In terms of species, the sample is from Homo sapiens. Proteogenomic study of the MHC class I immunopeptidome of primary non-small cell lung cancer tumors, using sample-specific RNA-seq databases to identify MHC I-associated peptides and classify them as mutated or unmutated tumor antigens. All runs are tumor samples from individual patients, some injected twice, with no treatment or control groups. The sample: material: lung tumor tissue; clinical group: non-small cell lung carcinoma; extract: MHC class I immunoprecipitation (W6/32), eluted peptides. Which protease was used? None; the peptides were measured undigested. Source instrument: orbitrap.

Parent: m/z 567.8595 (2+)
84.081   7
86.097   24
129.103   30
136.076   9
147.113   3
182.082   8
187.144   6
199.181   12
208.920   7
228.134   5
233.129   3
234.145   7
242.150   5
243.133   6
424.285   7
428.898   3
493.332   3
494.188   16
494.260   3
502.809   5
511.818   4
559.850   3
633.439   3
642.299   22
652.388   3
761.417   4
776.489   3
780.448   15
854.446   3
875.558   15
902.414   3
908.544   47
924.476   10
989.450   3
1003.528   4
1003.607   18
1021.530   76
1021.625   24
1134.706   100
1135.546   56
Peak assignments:
- 652.39: y(5)
- 780.45: y(6) +Q
- 908.54: y(7) +K
- 1021.63: y(8) +L
- 776.49: b(6)
- 875.56: b(7) +V
- 1003.61: b(8) +Q
- 242.15: y(2)-H2O
- 243.13: y(2)-NH3
- 502.81: y(8)-NH3++
- 199.18: a(2)
- 1134.71: precursor
- 84.08: immonium K-NH3
- 86.10: immonium L/I
Rank 1: LLKQRHVQL
Estimated confidence: 99%
Modifications: none | Elemental formula: C51H91N17O12 | Theoretical neutral mass: 1133.7033 Da | Error: +1.0 ppm | Cleavages seen: 7 of 8 | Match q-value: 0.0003